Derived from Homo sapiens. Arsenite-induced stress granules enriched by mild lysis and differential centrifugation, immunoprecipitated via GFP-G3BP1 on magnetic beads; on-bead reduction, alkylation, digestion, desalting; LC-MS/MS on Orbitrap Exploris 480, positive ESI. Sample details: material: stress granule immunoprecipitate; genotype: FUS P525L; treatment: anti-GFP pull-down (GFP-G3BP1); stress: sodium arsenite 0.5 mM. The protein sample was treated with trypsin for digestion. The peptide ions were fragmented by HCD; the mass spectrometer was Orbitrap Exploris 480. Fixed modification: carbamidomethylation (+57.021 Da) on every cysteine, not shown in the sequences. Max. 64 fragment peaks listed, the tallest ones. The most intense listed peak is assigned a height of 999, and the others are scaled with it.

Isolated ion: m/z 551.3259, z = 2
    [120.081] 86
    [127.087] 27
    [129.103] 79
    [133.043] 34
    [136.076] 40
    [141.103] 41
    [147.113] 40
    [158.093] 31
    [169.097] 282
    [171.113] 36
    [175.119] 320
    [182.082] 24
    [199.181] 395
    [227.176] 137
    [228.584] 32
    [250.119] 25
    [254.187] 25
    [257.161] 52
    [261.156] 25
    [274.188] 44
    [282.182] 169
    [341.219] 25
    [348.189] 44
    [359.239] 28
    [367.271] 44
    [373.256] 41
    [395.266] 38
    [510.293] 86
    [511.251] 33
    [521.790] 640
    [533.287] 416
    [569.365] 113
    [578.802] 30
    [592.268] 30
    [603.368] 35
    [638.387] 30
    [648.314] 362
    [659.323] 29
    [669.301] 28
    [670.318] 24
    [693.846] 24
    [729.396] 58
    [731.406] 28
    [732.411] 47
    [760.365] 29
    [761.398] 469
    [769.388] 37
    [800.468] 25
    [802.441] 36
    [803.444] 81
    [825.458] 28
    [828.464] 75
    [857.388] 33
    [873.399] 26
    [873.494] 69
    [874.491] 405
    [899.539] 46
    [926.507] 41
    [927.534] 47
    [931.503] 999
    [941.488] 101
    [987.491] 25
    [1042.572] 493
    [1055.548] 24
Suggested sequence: KLVIDVCVR (prob. 0.80) or KLVIDCVVR (prob. 0.15)
The peaks leave doubt about the order of one residue pair.
Precursor neutral mass: 1100.637 Da
Matched peaks under the best match: y6 at 761.40 | y4 at 533.29 | y5 at 648.31 | y1 at 175.12 | b5 at 569.37 | b7 at 828.46 | y2-NH3 at 257.16 | b8 at 927.53 | a8 at 899.54 | y2 at 274.19 | imm. C(cam) at 133.04 | y1-NH3 at 158.09 | a7 at 800.47